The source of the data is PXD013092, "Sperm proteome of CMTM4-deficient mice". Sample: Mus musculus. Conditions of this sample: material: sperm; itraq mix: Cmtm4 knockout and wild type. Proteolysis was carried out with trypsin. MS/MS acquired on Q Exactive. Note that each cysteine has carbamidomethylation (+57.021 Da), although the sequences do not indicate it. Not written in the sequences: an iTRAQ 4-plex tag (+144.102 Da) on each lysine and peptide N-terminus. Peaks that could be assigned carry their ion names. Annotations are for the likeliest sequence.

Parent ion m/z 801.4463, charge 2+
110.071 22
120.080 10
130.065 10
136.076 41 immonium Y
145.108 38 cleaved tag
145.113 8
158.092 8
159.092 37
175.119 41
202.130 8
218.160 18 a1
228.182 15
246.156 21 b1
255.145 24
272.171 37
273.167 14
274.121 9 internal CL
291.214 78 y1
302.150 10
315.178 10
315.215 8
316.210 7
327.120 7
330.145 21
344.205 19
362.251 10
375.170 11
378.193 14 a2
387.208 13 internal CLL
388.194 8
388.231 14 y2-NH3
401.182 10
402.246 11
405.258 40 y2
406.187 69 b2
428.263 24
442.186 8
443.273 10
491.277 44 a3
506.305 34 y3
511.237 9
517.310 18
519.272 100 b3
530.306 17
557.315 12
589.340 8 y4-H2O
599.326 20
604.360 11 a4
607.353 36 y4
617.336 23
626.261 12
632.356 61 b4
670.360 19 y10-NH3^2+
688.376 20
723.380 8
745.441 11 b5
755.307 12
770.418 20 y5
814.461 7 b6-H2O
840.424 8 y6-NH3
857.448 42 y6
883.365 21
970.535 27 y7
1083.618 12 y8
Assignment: TCLLISYTTNK 0.99
PTMs: only the fixed ones | Chemical formula: C65[13C]6H120N16[15N]2O21S | Calculated mass: 1600.8738 Da | Error: +2.6 ppm | Matched intensity: 58% | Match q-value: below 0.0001 | Protein's organism: Mus musculus | Measured neutral mass: 1600.878 Da | Order taken from the database: none